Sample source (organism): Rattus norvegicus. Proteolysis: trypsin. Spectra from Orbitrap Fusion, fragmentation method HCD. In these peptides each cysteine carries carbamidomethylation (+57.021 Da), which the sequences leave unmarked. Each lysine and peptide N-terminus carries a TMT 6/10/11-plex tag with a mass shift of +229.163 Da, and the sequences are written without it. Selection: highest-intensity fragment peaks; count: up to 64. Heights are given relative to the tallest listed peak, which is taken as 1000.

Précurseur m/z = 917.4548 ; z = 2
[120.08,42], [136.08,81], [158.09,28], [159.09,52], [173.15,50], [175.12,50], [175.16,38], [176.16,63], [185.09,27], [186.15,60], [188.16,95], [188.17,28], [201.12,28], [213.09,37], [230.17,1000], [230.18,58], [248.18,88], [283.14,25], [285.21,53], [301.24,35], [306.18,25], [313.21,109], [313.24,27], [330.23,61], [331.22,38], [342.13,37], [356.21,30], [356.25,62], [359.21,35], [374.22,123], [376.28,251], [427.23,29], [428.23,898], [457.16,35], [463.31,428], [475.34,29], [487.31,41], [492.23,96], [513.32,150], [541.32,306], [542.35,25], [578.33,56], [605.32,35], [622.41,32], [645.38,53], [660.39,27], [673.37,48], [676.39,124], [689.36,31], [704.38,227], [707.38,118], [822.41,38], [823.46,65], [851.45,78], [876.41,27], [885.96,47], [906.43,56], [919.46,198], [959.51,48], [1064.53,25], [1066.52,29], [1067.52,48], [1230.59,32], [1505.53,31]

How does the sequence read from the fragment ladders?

A precursor at m/z 917.4548 with charge 2+ means a neutral mass of 1832.895 Da.

y series, C-terminal end first, starting from the mass of water plus a proton (19.018):
y1 376.28: +357.26 = K(+229.16)
y2 463.31: +87.03 = S
y3 578.33: +115.02 = D
y4 707.38: +129.05 = E
y5 822.41: +115.03 = D
y6 919.46: +97.05 = P
y7 1066.52: +147.06 = F
MH+ - last y ion: 767.38 = an unread stretch

b series, read from the N-terminus, beginning at a proton (1.007):
b2 492.23: +491.22 = a mass that would fit D + M(+15.99), after taking off the terminal +229.16
b3 605.32: +113.09 = L/I

The complement of y 1066.52 lies 163.07 from b 605.32: Y

These steps get as far as {491.22}LYFPDEDSK, leaving the gaps open. Leu and Ile weigh the same, so both are written L.

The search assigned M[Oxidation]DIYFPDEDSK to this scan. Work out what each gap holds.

491.22 Da is [TMT6plex]-M[Oxidation]D, whose residues add up to 491.225.
Whole peptide: calculated 1832.891 Da, measured 1832.895.

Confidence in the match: secure
Fragment annotation:
mz,ion
120.08,immonium F
136.08,immonium Y
230.17,intact tag
342.13,int. PDE
376.28,y1
428.23,b2-CH4SO
457.16,int. PDED
463.31,y2
492.23,b2
541.32,b3-CH4SO
578.33,y3
605.32,b3
689.36,y4-H2O
704.38,b4-CH4SO
707.38,y4
822.41,y5
851.45,b5-CH4SO
919.46,y6
1066.52,y7